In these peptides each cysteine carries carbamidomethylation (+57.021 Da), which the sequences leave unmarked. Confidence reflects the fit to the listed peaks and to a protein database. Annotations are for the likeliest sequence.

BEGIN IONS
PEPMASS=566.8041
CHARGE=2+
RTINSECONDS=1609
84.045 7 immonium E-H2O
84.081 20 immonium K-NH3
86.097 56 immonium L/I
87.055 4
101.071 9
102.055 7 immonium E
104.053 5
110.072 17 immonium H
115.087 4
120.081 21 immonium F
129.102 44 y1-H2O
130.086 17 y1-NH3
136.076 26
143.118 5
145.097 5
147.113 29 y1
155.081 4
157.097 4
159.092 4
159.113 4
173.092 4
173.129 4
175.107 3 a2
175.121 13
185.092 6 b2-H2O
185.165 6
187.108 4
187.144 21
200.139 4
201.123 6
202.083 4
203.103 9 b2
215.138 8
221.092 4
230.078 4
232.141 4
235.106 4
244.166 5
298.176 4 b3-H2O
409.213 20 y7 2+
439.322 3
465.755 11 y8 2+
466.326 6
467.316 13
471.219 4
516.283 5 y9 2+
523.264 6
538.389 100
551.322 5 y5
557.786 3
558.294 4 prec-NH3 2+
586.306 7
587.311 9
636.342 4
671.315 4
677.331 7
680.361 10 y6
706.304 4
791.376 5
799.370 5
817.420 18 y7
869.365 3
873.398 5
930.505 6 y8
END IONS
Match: TTIHESFGIK (confidence 99%)
PTMs: none | Calculated monoisotopic mass: 1131.5924 Da | Cleavages seen: 6 of 9 | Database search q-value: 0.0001 | Observed mass: 1131.594 Da

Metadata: The sample was digested using trypsin.